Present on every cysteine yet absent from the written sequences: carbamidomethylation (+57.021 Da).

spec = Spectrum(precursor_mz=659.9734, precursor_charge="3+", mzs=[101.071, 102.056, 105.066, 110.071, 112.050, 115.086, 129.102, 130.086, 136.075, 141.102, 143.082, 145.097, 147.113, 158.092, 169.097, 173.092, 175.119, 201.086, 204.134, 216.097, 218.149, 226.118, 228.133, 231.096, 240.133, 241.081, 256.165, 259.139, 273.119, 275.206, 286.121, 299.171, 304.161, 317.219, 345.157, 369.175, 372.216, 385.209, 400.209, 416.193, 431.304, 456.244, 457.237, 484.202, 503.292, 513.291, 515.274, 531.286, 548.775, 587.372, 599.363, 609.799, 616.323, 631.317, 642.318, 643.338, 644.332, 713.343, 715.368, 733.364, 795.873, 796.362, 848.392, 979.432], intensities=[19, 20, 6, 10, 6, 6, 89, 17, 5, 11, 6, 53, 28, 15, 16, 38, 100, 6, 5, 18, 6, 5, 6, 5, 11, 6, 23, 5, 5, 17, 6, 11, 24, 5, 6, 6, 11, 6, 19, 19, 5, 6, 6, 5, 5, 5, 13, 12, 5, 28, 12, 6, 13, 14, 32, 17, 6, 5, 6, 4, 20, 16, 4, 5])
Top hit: TASQPAAEDKMDIDDDKK
Estimated probability: 90%
Formula: C80H132N22O34S
Calculated monoisotopic mass: 1976.8997 Da
Precursor error: -0.7 ppm
Share of listed intensity explained: 38%
Backbone bonds with an ion: 7 of 17
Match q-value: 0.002
Species: Neurospora crassa
Residues the ladder does not order: T1-A2, S3-Q4, P5-K10, I13-D16
Explained peaks: y1 at 147.113, y2 at 275.206, y6 at 733.364, y7 at 848.392, y8 at 979.432, y14(2+) at 795.873, b2 at 173.092, y1-H2O at 129.102, y1-NH3 at 130.086, y3-H2O at 372.216, y6-H2O at 715.368, y7-NH3(2+) at 416.193, a2 at 145.097, PAA internal at 240.133, PAAE internal at 369.175, PAAED internal at 484.202, imm Q at 101.071

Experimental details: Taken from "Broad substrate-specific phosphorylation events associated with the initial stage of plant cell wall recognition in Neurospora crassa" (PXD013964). organism=Neurospora crassa. Conditions of this sample: strain: FGSC 2489; genotype: wild type; medium: Vogel's salts, pre-grown on 2% sucrose; treatment: glucomannodextrins; dose: 2 mM; time: 2 minute. Cleavage enzyme: trypsin. The mass spectrometer was Q Exactive.